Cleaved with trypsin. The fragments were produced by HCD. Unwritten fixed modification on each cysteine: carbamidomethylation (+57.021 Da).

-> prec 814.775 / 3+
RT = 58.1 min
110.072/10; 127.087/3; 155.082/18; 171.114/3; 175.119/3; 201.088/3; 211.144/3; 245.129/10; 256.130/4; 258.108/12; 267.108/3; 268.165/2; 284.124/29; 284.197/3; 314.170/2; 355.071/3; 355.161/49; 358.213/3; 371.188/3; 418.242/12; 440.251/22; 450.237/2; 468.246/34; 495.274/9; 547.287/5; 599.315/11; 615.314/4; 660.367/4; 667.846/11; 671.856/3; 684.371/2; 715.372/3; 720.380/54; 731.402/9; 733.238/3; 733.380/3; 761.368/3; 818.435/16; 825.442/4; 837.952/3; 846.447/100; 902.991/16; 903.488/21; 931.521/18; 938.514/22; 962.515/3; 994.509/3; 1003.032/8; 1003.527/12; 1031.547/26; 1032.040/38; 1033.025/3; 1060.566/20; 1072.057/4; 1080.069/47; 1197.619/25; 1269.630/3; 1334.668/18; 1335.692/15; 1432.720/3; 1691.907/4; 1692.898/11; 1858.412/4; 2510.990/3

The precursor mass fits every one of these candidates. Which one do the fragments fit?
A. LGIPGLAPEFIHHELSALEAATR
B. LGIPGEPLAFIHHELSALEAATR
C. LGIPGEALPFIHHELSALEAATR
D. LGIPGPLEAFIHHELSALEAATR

(C)

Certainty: very strong
Ion assignments: y15^2 at 846.447; y20^3 at 720.380; internal PGEA at 355.161; y20^2 at 1080.069; y19^2 iso1 at 1032.040; internal PGEAL at 468.246; internal PGE at 284.124; y19^2 at 1031.547; y11 at 1197.619; y17^2 at 938.514; y16^2 iso1 at 903.488; y10 at 1060.566; y9 at 931.521; y12 at 1334.668; internal PG at 155.082; y16^2 at 902.991; y8 at 818.435; internal GEA at 258.108; y4 at 418.242; y18^2 iso1 at 1003.527; y12^2 at 667.846; y11^2 at 599.315; imm H at 110.072; internal PF at 245.129; internal PFIH at 495.274; y7 at 731.402; y18^2 at 1003.032; y5 at 547.287; y6 at 660.367; y15 at 1691.907; b3 at 284.197; y18-NH3^2 at 994.509; y13-H2O^2 at 715.372; internal PG-CO at 127.087; internal LPF at 358.213; b2 at 171.114; internal EA at 201.088; internal HE at 267.108; y1 at 175.119; internal IP at 211.144; internal GIP at 268.165; internal EAL at 314.170